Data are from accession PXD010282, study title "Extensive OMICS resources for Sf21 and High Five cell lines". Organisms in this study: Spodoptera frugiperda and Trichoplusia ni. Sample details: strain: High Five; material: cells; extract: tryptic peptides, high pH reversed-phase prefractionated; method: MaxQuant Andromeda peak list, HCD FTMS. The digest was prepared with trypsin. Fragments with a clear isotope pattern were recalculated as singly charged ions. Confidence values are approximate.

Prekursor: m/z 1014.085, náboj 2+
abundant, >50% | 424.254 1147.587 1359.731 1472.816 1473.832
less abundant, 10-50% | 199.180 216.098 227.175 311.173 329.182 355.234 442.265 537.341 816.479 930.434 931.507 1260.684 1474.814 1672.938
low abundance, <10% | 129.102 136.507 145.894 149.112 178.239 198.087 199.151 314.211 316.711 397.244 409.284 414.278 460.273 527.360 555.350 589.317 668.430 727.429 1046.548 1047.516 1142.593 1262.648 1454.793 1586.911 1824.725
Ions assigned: 460.27 -> y4+ | 589.32 -> y5+ | 816.48 -> y7+ | 931.51 -> y8+ | 1147.59 -> y10+ | 1359.73 -> y12+ | 1472.82 -> y13+ | 1672.94 -> y15+ | 227.18 -> b2+ | 355.23 -> b3+ | 442.27 -> b4+ | 555.35 -> b5+ | 668.43 -> b6+ | 129.10 -> y1-H2O+ | 314.21 -> y3-NH3+ | 1454.79 -> y13-H2O+ | 424.25 -> b4-H2O+ | 537.34 -> b5-H2O+ | 199.18 -> a2+ | 198.09 -> internal QS-H2O | 216.10 -> internal QS | 311.17 -> internal IQS-H2O | 329.18 -> internal IQS
Top candidate: IIQSIIVLTDDKVEEIAK [confident, 99%]
Mods: none
Molecular formula: C91H159N21O30
Monoisotopic mass: 2026.1562 Da
Intensity explained: 70%
Backbone bonds with an ion: 10 of 17
Species: Trichoplusia ni
Neutral mass: 2026.155 Da
Order not shown by the fragments: V7-L8, T9-D10, K12-V13, E15-K18